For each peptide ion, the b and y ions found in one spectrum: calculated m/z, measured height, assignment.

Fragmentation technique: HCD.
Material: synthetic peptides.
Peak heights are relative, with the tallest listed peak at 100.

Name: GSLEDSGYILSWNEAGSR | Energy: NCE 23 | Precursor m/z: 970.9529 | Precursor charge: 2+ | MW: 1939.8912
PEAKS
175.119 ... 5 "y_1";
262.151 ... 5 "y_2";
319.172 ... 16 "y_3";
387.187 ... 8 "b_4";
390.210 ... 14 "y_4";
502.214 ... 8 "b_5";
519.252 ... 8 "y_5";
589.246 ... 11 "b_6";
633.295 ... 30 "y_6";
646.268 ... 5 "b_7";
809.331 ... 27 "b_8";
819.374 ... 30 "y_7";
842.384 ... 5 "y_15 2+";
898.926 ... 5 "y_16 2+";
906.406 ... 100 "y_8";
922.415 ... 41 "b_9";
1019.490 ... 81 "y_9";
1035.499 ... 32 "b_10";
1122.531 ... 11 "b_11";
1132.575 ... 41 "y_10";
1295.638 ... 11 "y_11";
1308.611 ... 5 "b_12";
1352.659 ... 16 "y_12";
1439.691 ... 11 "y_13";
1554.718 ... 5 "y_14"

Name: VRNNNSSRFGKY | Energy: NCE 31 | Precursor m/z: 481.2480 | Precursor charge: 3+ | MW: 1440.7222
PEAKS
182.081 ... 47 "y_1";
256.177 ... 2 "b_2";
299.656 ... 4 "b_5 2+";
310.176 ... 2 "y_2";
343.172 ... 1 "b_6 2+";
370.220 ... 2 "b_3";
422.719 ... 2 "y_7 2+";
464.739 ... 9 "b_8 2+";
484.263 ... 11 "b_4";
514.266 ... 2 "y_4";
538.273 ... 3 "b_9 2+";
566.784 ... 17 "b_10 2+";
593.784 ... 2 "y_10 2+";
598.306 ... 6 "b_5";
630.831 ... 100 "b_11 2+";
670.367 ... 1 "y_5";
671.834 ... 1 "y_11 2+";
685.338 ... 1 "b_6";
757.399 ... 5 "y_6";
844.431 ... 3 "y_7"

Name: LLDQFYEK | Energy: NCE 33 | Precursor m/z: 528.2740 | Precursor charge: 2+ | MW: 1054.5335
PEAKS
147.113 ... 22 "y_1";
227.175 ... 17 "b_2";
276.155 ... 11 "y_2";
342.202 ... 2 "b_3";
439.219 ... 28 "y_3";
586.287 ... 20 "y_4";
714.346 ... 19 "y_5";
829.373 ... 100 "y_6";
942.457 ... 43 "y_7"

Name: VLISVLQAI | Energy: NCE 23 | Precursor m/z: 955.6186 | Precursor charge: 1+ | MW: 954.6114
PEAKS
213.160 ... 3 "b_2";
326.244 ... 4 "b_3";
331.198 ... 9 "y_3";
413.276 ... 12 "b_4";
444.282 ... 20 "y_4";
512.344 ... 47 "b_5";
543.350 ... 7 "y_5";
625.428 ... 44 "b_6";
630.382 ... 12 "y_6";
743.466 ... 6 "y_7";
753.487 ... 54 "b_7";
824.524 ... 100 "b_8"

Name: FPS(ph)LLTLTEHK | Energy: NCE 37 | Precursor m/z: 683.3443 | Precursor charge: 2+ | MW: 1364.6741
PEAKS
147.113 ... 65 "y_1";
245.128 ... 40 "b_2";
284.172 ... 83 "y_2";
412.127 ... 17 "b_3";
413.214 ... 17 "y_3";
421.243 ... 8 "y_7 2+";
514.262 ... 45 "y_4";
561.284 ... 5 "y_9 2+";
609.810 ... 4 "y_10 2+";
627.346 ... 38 "y_5";
638.295 ... 5 "b_5";
728.394 ... 100 "y_6";
841.478 ... 48 "y_7";
954.562 ... 17 "y_8"